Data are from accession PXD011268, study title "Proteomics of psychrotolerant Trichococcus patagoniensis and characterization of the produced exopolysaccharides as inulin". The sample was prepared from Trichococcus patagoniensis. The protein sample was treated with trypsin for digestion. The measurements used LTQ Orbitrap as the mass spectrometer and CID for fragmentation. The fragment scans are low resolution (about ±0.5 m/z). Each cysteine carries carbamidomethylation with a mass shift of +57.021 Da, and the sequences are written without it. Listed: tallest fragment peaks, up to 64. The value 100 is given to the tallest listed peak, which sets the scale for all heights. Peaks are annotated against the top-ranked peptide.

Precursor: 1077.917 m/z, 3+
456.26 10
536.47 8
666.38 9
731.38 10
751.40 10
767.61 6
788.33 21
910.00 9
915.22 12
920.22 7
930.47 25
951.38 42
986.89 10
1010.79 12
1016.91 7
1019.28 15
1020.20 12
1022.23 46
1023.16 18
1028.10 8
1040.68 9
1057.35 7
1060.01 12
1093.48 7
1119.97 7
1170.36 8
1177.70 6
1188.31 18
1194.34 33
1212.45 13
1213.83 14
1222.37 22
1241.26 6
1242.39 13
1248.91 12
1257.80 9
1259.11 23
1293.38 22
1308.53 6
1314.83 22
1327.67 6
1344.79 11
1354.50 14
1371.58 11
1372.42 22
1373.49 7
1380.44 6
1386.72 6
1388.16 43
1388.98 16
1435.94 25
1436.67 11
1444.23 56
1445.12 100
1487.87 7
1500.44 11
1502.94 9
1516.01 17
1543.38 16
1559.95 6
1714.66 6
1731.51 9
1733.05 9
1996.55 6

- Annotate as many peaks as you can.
  b27++ (1445.12) | y26++ (1444.23) | y9 (1022.23) | y8 (951.38) | y11 (1194.34) | b27-H2O++ or y26-NH3++ (1435.94) | y17++ (930.47) | b12 (1259.11) | b13 (1372.42) | b25++ (1314.83) | y12 (1293.38) | b23++ (1222.37) | y7 (788.33) | b11 (1188.31) | y9 isotope (1023.16) | y28++ (1516.01) | b29++ (1543.38) | b19++ (1019.28) | b13-H2O (1354.50) | b23-NH3++ or b23-H2O++ (1213.83) | b14 (1500.44) | y4 (456.26) | y18++ (986.89) | y6 (731.38) | y23++ (1257.80) | y16 (1731.51) | b11-H2O (1170.36) | y27++ (1487.87) | b10-H2O (1057.35) | y10 (1093.48) | b13 isotope (1373.49) | y29++ (1559.95) | b12-H2O (1241.26) | y16-NH3 (1714.66) | y25-H2O++ (1386.72)

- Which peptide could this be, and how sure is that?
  {"ISGSPEM[Oxidation]DELLALKPDLIVTAAYGQFLPVK": "high, 99%"}